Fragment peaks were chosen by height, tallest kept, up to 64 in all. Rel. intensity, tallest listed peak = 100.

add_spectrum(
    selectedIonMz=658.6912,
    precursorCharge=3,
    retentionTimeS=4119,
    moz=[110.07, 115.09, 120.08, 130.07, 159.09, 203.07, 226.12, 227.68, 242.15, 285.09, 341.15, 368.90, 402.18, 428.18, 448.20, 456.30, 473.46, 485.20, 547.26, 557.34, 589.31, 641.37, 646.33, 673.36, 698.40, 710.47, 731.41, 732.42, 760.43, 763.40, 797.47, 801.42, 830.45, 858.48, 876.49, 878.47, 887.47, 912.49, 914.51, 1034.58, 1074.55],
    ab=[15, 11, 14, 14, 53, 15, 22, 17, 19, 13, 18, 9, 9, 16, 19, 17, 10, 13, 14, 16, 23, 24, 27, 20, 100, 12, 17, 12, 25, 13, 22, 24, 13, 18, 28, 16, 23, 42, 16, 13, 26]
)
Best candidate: APGHVSLTLWDVGGQAPLR [probable, 90%]
Mods: none; Elemental formula: C89H140N26O25; Theoretical neutral mass: 1973.0483 Da; Precursor mass error: +1.8 ppm; Backbone bonds with an ion: 8 of 18; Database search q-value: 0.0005; From protein: ADP-ribosylation factor-like protein 11 (ARL11, Q969Q4); Species: Homo sapiens; Measured neutral mass: 1973.052 Da
Fragment matches: {"110.07": "imm H", "159.09": "imm W", "226.12": "b3", "456.30": "y4", "589.31": "b11^2+", "641.37": "y6", "698.40": "y7", "763.40": "b8", "797.47": "y8", "858.48": "b9-H2O", "876.49": "b9", "912.49": "y9"}

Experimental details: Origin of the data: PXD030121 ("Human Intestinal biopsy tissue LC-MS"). Sample from Homo sapiens. Conditions of this sample: material: colon biopsy tissue; clinical group: severe ulcerative colitis; treatment: none (no infliximab history). The enzyme used for digestion was trypsin. Tandem mass spectra were obtained on Orbitrap Exploris 480 by means of HCD fragmentation.